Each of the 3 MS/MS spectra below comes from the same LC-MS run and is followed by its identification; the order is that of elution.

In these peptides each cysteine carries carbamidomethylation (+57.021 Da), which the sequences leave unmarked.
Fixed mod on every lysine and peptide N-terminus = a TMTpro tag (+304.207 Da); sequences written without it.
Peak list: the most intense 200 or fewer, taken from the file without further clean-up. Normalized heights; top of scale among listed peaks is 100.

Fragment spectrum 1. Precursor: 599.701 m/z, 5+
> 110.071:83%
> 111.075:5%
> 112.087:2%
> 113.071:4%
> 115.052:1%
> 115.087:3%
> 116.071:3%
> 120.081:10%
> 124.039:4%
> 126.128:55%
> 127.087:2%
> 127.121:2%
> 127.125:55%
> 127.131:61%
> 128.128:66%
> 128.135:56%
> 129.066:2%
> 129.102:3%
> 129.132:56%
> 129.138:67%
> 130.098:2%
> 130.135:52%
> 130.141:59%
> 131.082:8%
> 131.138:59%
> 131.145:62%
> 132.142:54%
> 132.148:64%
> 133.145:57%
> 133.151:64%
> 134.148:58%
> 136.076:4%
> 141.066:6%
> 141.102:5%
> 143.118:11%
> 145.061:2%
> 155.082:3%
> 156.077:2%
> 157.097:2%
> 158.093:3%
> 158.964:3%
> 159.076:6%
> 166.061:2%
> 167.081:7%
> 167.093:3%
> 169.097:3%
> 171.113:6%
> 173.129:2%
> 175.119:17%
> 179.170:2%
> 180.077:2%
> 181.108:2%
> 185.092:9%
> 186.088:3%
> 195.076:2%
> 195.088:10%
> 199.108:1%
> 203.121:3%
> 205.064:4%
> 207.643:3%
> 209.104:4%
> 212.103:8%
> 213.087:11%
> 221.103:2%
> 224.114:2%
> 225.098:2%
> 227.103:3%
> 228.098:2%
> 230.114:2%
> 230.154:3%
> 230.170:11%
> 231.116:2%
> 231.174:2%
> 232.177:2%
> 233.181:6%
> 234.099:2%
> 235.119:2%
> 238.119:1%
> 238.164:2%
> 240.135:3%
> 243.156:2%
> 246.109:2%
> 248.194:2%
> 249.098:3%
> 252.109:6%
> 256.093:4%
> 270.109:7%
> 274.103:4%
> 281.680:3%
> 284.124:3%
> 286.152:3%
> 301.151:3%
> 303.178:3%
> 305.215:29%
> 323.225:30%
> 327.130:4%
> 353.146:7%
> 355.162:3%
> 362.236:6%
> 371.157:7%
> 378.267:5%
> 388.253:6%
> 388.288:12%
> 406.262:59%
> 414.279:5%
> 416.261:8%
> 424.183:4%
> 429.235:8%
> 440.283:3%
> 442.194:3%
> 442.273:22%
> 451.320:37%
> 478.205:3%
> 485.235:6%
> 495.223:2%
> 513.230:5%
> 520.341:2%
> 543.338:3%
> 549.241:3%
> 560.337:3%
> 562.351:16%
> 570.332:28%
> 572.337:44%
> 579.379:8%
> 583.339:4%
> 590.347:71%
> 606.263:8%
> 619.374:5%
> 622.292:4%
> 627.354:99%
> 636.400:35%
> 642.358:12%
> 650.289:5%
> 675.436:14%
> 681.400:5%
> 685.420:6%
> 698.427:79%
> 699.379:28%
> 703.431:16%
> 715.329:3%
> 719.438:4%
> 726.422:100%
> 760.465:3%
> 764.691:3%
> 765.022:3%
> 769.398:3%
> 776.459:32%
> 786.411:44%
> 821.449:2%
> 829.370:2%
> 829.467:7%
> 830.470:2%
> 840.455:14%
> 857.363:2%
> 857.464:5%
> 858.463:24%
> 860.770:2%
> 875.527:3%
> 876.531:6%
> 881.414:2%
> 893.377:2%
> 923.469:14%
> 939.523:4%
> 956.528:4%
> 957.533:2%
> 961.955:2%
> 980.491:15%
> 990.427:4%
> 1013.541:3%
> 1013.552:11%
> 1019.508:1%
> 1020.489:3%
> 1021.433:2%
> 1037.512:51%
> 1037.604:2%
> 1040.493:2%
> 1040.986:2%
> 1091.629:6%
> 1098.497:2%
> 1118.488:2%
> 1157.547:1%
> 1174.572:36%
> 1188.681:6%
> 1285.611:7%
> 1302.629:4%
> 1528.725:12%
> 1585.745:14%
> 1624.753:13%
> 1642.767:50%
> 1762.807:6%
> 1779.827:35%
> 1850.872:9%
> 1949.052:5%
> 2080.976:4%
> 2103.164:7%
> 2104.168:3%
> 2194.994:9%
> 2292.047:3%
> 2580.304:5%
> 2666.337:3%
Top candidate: TPSLPN[Deamidated]GTAAHGGPEQHGGHSGPELQR [90%]
Monoisotopic mass: 2993.4664 Da
Matched intensity: 68%
Precursor neutral mass: 2993.469 Da
Ions assigned: H immonium = 110.071, b3+ = 590.347, reporter = 129.138, reporter = 128.128, reporter = 132.148, reporter = 133.151, reporter = 131.145, reporter = 127.131, reporter = 130.141, b1+ = 406.262, reporter = 131.138, reporter = 134.148, reporter = 133.145, reporter = 129.132, reporter = 128.135, reporter = 127.125, reporter = 126.128, reporter = 132.142, reporter = 130.135, y10+ = 1037.512, y16+ = 1642.767, y7+ = 786.411, b3-H2O+ = 572.337, y11+ = 1174.572, y17+ = 1779.827, tag ion = 305.215, y6+ = 699.379, y1+ = 175.119, a3+ = 562.351, b4+ = 703.431, y9+ = 980.491, y15+ = 1585.745, a4+ = 675.436, y8+ = 923.469, y16-H2O+ = 1624.753, y14+ = 1528.725, y5+ = 642.358, int(PN[Deamidated]) = 213.087, int(HG) = 195.088, y22+ = 2194.994, int(PS) = 185.092, y18+ = 1850.872, int(PEQHGG) = 606.263, y3+ = 416.261, int(GGP) = 212.103, int(GT-CO) = 131.082, int(PN[Deamidated]G) = 270.109, y12-NH3+ = 1285.611, int(PS-H2O) = 167.081, int(PN[Deamidated]GT) = 371.157, int(HGG) = 252.109, y17-NH3+ = 1762.807, int(GT) = 159.076, b4-H2O+ = 685.420, int(GT-H2O) = 141.066, int(PN[Deamidated]GTAA) = 513.230, H immonium isotope = 111.075, a1+ = 378.267, int(N[Deamidated]GT) = 274.103, int(AH) = 209.104, y12+ = 1302.629, int(N[Deamidated]GT-H2O) = 256.093, y23+ = 2292.047, y23+++ isotope = 765.022, int(PE) = 227.103, y2+ = 303.178, int(PEQ) = 355.162, int(PN[Deamidated]GTA) = 442.194, y1-NH3+ = 158.093, y10-NH3+ = 1020.489, int(GP) = 155.082, int(GPE) = 284.124, int(HG-CO) = 167.093, y2-NH3+ = 286.152, y23+++ = 764.691, int(PEQHG) = 549.241, int(GTAA) = 301.151, y21++ = 1040.493, R-NH3 immonium = 112.087, int(GP-CO) = 127.087, int(SG) = 145.061, y17-H2O++ = 881.414, int(HS) = 225.098, int(AH-CO) = 181.108, int(PS-CO) = 157.097, reporter = 127.121, y21++ isotope = 1040.986, int(GTA) = 230.114, y10-H2O+ = 1019.508, int(PE-CO) = 199.108, y11-NH3+ = 1157.547

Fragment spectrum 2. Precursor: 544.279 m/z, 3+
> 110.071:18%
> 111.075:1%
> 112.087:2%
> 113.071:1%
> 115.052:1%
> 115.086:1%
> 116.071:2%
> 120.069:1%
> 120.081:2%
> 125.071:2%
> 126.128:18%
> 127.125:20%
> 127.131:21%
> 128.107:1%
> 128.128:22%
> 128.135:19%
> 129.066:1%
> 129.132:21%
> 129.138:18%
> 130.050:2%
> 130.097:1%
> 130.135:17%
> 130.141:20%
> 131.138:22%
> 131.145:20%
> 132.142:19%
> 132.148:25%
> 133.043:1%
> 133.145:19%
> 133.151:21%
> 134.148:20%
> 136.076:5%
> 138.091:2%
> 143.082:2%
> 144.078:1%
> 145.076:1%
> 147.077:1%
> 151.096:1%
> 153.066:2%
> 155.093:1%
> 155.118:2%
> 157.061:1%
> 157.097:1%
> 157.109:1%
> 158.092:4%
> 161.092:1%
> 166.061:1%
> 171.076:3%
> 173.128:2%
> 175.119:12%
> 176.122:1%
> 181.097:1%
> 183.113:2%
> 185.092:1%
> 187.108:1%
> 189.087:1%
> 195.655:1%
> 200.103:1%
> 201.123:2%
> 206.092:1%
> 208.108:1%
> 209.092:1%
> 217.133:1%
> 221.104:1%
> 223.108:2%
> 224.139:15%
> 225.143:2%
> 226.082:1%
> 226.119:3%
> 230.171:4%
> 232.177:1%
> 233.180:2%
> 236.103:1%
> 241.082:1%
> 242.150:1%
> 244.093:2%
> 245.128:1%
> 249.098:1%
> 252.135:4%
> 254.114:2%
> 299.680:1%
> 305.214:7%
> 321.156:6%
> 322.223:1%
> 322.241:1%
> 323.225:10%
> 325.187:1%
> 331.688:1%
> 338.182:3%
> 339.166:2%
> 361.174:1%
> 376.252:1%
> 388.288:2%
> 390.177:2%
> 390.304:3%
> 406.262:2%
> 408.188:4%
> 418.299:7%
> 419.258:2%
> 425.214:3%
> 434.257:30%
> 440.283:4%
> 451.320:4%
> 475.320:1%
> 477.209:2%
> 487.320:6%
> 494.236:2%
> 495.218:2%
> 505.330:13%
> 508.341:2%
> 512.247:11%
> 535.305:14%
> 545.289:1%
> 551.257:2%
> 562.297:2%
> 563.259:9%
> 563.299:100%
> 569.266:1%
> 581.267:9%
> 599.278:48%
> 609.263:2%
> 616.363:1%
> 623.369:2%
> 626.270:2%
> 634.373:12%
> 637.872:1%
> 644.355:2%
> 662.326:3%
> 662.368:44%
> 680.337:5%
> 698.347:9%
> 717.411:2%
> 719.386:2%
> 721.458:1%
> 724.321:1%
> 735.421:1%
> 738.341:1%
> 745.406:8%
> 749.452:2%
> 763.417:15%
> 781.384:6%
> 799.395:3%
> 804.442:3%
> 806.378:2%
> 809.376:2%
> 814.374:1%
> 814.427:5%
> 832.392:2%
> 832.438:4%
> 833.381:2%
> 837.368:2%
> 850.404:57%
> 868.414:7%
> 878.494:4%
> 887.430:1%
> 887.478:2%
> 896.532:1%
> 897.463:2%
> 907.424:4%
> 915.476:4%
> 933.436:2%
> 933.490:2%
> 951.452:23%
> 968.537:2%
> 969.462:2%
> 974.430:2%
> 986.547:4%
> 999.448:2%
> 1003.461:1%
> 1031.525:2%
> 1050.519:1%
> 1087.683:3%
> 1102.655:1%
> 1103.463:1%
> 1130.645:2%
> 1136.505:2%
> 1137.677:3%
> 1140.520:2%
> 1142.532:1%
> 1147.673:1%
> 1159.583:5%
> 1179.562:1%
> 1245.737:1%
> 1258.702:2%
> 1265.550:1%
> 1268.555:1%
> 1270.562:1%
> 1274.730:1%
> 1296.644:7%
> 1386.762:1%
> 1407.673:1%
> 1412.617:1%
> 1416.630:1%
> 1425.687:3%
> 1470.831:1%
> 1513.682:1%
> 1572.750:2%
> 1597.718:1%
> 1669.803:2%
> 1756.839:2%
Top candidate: EEVTS[Dehydrated]TVSSSYR [90%]
Monoisotopic mass: 1629.8171 Da
Matched intensity: 75%
Precursor neutral mass: 1629.815 Da
Ions assigned: b2+ = 563.299, y8-H2O+ = 850.404, y5+ = 599.278, b3+ = 662.368, b1+ = 434.257, reporter = 132.148, y9-H2O+ = 951.452, reporter = 131.138, reporter = 128.128, reporter = 133.151, reporter = 129.132, reporter = 127.131, reporter = 127.125, reporter = 130.141, reporter = 134.148, reporter = 131.145, reporter = 132.142, reporter = 133.145, reporter = 128.135, reporter = 126.128, reporter = 129.138, reporter = 130.135, b4+ = 763.417, a2+ = 535.305, a3+ = 634.373, y1+ = 175.119, y4+ = 512.247, y5-H2O+ = 581.267, y6+ = 698.347, b4-H2O+ = 745.406, tag ion = 305.214, y8+ = 868.414, y7-H2O+ = 781.384, y2-NH3+ = 321.156, y6-H2O+ = 680.337, Y immonium = 136.076, b5-H2O+ = 814.427, b5+ = 832.438, y1-NH3+ = 158.092, b6-H2O+ = 915.476, y3-NH3+ = 408.188, a5+ = 804.442, y3+ = 425.214, int(TS[Dehydrated]) = 171.076, y7+ = 799.395, y2+ = 338.182, a1+ = 406.262, y9+ = 969.462, int(VT-H2O) = 183.113, int(VT-CO) = 173.128, b3-H2O+ = 644.355, int(VT) = 201.123, y4-NH3+ = 495.218, b6+ = 933.490, int(TS[Dehydrated]-H2O) = 153.066, int(TS[Dehydrated]-CO) = 143.082, R-NH3 immonium = 112.087, y4-H2O+ = 494.236, a4+ = 735.421, y10-H2O+ = 1050.519, y11-H2O+ = 1179.562, int(VSSS) = 361.174, y1+ isotope = 176.122, int(VS) = 187.108, y1-H2O+ = 157.109

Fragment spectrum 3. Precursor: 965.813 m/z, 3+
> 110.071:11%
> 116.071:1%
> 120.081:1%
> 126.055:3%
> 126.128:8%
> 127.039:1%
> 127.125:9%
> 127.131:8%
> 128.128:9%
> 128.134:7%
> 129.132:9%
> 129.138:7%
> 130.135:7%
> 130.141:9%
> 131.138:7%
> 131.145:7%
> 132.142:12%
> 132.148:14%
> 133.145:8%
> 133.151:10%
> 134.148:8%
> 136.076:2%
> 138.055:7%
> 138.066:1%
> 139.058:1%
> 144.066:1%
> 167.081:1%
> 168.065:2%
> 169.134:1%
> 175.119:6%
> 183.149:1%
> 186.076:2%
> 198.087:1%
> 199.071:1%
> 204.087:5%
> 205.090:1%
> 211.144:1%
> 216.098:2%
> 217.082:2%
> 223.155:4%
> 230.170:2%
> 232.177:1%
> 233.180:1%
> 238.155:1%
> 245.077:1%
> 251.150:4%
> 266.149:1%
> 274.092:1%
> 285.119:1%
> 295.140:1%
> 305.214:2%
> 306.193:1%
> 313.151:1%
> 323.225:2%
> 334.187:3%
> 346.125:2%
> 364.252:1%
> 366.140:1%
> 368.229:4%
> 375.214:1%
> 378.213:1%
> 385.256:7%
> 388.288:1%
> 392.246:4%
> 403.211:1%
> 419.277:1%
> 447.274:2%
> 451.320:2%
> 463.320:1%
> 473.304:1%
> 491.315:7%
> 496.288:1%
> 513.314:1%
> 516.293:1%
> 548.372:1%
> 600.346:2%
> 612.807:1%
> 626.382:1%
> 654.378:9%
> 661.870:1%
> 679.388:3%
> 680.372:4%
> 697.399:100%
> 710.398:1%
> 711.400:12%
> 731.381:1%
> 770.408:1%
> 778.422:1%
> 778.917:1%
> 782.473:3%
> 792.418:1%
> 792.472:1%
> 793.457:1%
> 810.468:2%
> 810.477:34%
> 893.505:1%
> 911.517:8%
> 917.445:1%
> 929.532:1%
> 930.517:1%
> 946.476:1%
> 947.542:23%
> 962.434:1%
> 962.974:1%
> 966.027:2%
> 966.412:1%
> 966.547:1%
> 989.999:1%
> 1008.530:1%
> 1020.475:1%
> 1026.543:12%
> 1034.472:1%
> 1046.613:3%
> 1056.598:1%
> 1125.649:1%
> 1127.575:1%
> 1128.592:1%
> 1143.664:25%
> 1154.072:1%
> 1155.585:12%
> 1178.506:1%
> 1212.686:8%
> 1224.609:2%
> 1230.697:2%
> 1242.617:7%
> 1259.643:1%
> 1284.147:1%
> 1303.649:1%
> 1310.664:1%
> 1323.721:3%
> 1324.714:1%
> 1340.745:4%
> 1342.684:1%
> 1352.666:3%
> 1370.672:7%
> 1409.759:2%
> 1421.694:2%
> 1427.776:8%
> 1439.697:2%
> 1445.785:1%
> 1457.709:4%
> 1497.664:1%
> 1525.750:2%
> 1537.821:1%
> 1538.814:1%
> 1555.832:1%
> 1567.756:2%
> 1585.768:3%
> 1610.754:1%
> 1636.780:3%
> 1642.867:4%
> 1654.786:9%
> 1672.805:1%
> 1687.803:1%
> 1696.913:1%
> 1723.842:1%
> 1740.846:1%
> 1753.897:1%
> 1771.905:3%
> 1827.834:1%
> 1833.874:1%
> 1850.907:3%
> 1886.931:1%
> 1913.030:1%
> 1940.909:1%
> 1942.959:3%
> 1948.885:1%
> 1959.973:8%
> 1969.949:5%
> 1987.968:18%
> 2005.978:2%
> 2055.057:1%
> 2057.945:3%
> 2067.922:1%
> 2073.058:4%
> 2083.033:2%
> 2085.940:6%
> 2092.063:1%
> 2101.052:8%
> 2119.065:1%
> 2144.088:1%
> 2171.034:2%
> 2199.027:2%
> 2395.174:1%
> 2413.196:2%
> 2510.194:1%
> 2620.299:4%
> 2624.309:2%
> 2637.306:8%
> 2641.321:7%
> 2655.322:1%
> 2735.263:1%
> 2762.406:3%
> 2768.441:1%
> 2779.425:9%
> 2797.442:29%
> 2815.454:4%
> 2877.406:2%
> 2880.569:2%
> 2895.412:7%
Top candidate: SVYGVTDESQSQS[Phospho]PVHIPSQPIR [99%]
Monoisotopic mass: 2894.4136 Da
Matched intensity: 77%
Precursor neutral mass: 2894.417 Da
Ions assigned: y6+ = 697.399, y7+ = 810.477, y10+ = 1143.664, y8+ = 947.542, b16-H3PO4+ = 1987.968, reporter = 132.148, b4+ = 711.400, reporter = 132.142, b7+ = 1026.543, b8+ = 1155.585, H immonium = 110.071, reporter = 133.151, reporter = 127.125, reporter = 130.141, reporter = 129.132, b3+ = 654.378, reporter = 128.128, b13-H3PO4+ = 1654.786, b6+ = 911.517, reporter = 127.131, y11-H3PO4+ = 1212.686, y13-H3PO4+ = 1427.776, reporter = 133.145, reporter = 134.148, b17-H3PO4+ = 2101.052, reporter = 126.128, reporter = 131.145, reporter = 131.138, b9+ = 1242.617, b2+ = 491.315, reporter = 128.134, y3+ = 385.256, reporter = 129.138, b10+ = 1370.672, reporter = 130.135, prec+ = 2895.412, y1+ = 175.119, b16+ = 2085.940, b1+ = 392.246, b11+ = 1457.709, int(HI-CO) = 223.155, y12-H3PO4+ = 1340.745, int(HI) = 251.150, y15-H3PO4+ = 1642.867, y3-NH3+ = 368.229, y6-NH3+ = 680.372, int(PVH) = 334.187, y14-NH3+ = 1636.780, b10-H2O+ = 1352.666, b15-H3PO4+ = 1850.907, b12+ = 1585.768, a16+ = 2057.945, y9+ = 1046.613, a5+ = 782.473, y16-H3PO4+ = 1771.905, y6-H2O+ = 679.388, b11-H2O+ = 1439.697, y5+ = 600.346, b5+ = 810.468, b9-H2O+ = 1224.609, b17+ = 2199.027, tag ion = 305.214, int(SQ) = 216.098, a17+ = 2171.034, int(TDE) = 346.125, b12-H2O+ = 1567.756, int(PVHI) = 447.274, b20-H3PO4+ = 2413.196, int(TD) = 217.082, y13+ = 1525.750, y12-NH3+ = 1421.694, Y immonium = 136.076, a2+ = 463.320, y4+ = 513.314, a3+ = 626.382, int(DE) = 245.077, y14-H3PO4+ = 1555.832, y10-H2O+ = 1125.649, a10+ = 1342.684, b15+ = 1948.885, b16-H2O+ = 2067.922, int(SQ-H2O) = 198.087, y21-H3PO4++ = 1154.072, int(TD-H2O) = 199.071, b2-H2O+ = 473.304, y15+ = 1740.846, int(PSQ-H2O) = 295.140, int(PSQ) = 313.151, y7-NH3+ = 793.457, y20-H3PO4+ = 2144.088, y17-H3PO4+ = 1886.931, int(IP) = 211.144, b7-H2O+ = 1008.530, y8-NH3+ = 930.517, y4-NH3+ = 496.288, y14-H3PO4++ = 778.422, b16-H2O++ = 1034.472, int(IP-CO) = 183.149, y8-H2O+ = 929.532, a1+ = 364.252, y11+ = 1310.664, y14-H3PO4++ isotope = 778.917, b6-H2O+ = 893.505

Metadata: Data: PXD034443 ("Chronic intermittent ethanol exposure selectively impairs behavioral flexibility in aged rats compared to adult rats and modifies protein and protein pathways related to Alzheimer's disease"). Taxonomy: Rattus norvegicus. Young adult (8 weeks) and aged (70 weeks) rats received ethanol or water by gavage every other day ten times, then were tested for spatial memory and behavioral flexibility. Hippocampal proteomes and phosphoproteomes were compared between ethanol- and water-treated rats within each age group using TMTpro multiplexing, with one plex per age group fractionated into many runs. Experimental condition: material: hippocampus; time: young adult (8 weeks old at start); tmt mix: ethanol gavage and water gavage rats; fraction: 14. enzyme=trypsin. Mass spectrometer used: Q Exactive HF.